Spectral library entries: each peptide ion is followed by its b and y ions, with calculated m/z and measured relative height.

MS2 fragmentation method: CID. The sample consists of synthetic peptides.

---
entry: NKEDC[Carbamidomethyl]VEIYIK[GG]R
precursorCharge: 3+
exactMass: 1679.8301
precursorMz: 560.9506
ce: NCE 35
m_z: [175.12, 209.13, 243.15, 265.67, 324.13, 347.21, 372.19, 373.66, 403.75, 417.26, 438.18, 468.27, 487.21, 494.72, 517.80, 530.34, 576.26, 597.82, 632.80, 647.25, 655.33, 693.40, 719.85, 746.31, 753.87, 783.90, 806.49, 875.36, 935.53, 988.44, 1151.50]
ab: [4, 2, 6, 4, 2, 25, 2, 6, 23, 42, 19, 6, 7, 14, 5, 69, 11, 4, 10, 14, 3, 100, 12, 21, 11, 6, 35, 44, 13, 20, 6]
label: ["y1+", "y2++", "b2+", "y3++", "b5++", "y4++", "b3+", "b6++", "y5++", "y2+", "b7++", "y6++", "b4+", "b8++", "y7++", "y3+", "b9++", "y8++", "b10++", "b5+", "y9++", "y4+", "y10++", "b6+", "b11++", "y11++", "y5+", "b7+", "y6+", "b8+", "b9+"]

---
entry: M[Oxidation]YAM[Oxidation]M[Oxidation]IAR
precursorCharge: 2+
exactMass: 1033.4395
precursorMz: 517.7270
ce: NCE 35
m_z: [175.12, 246.16, 311.11, 327.16, 359.24, 362.68, 382.14, 444.21, 506.28, 529.18, 653.31, 676.21, 724.35, 789.30, 860.34, 887.41]
ab: [6, 11, 15, 2, 8, 5, 13, 100, 17, 3, 25, 2, 48, 5, 6, 6]
label: ["y1+", "y2+", "b2+", "y5++", "y3+", "y6++", "b3+", "y7++", "y4+", "b4+", "y5+", "b5+", "y6+", "b6+", "b7+", "y7+"]

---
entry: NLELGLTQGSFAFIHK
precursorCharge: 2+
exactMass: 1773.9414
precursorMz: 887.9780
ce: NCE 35
m_z: [284.17, 357.18, 397.26, 453.75, 470.26, 517.77, 527.28, 544.32, 568.30, 615.36, 624.84, 640.37, 653.35, 709.89, 741.41, 762.43, 774.41, 814.93, 830.96, 849.46, 869.47, 906.48, 926.49, 1013.53, 1034.54, 1135.59, 1160.59, 1231.63, 1248.67, 1305.69, 1378.70, 1418.78, 1491.78, 1547.82, 1628.84]
ab: [16, 27, 21, 6, 11, 3, 11, 27, 5, 28, 5, 23, 10, 39, 18, 25, 45, 13, 9, 28, 26, 75, 7, 12, 38, 100, 8, 18, 26, 80, 9, 28, 12, 6, 10]
label: ["y2+", "b3+", "y3+", "y8++", "b4+", "y9++", "b5+", "y4+", "y10++", "y5+", "y11++", "b6+", "y12++", "y13++", "b7+", "y6+", "y14++", "b15++", "y15++", "y7+", "b8+", "y8+", "b9+", "b10+", "y9+", "y10+", "b11+", "b12+", "y11+", "y12+", "b13+", "y13+", "b14+", "y14+", "b15+"]

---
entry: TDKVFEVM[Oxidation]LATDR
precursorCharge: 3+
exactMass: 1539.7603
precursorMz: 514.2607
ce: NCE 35
m_z: [173.09, 175.12, 217.08, 288.16, 290.15, 345.18, 360.68, 361.68, 391.19, 410.22, 411.21, 444.25, 462.23, 475.73, 483.73, 540.28, 549.27, 575.31, 591.31, 598.80, 626.32, 662.85, 683.83, 720.36, 722.35, 819.42, 821.42, 966.46]
ab: [1, 5, 4, 10, 5, 9, 3, 52, 49, 13, 27, 16, 77, 15, 56, 47, 13, 100, 12, 3, 4, 21, 2, 26, 24, 28, 4, 12]
label: ["b3++", "y1+", "b2+", "y5++", "y2+", "b3+", "b6++", "y6++", "y3+", "b7++", "y7++", "b4+", "y4+", "y8++", "b8++", "b9++", "y9++", "y5+", "b5+", "y10++", "b11++", "y11++", "b12++", "b6+", "y6+", "b7+", "y7+", "b8+"]

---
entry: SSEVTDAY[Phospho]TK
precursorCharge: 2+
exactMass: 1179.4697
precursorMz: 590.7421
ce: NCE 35
m_z: [175.07, 248.16, 304.11, 389.65, 403.18, 491.19, 504.23, 547.23, 562.23, 619.26, 677.25, 690.29, 778.30, 877.37, 933.32, 1006.41, 1034.37]
ab: [2, 5, 19, 4, 23, 20, 24, 4, 15, 5, 37, 6, 100, 34, 5, 10, 2]
label: ["b2+", "y2+", "b3+", "y6++", "b4+", "y3+", "b5+", "y9++", "y4+", "b6+", "y5+", "b7+", "y6+", "y7+", "b8+", "y8+", "b9+"]

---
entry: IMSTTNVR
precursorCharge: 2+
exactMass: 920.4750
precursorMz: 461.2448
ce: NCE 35
m_z: [175.12, 245.13, 274.19, 332.16, 388.23, 404.70, 433.21, 489.28, 534.26, 590.33, 648.30, 677.36, 747.37, 808.40]
ab: [3, 27, 2, 4, 6, 6, 8, 4, 2, 7, 1, 100, 2, 6]
label: ["y1+", "b2+", "y2+", "b3+", "y3+", "y7++", "b4+", "y4+", "b5+", "y5+", "b6+", "y6+", "b7+", "y7+"]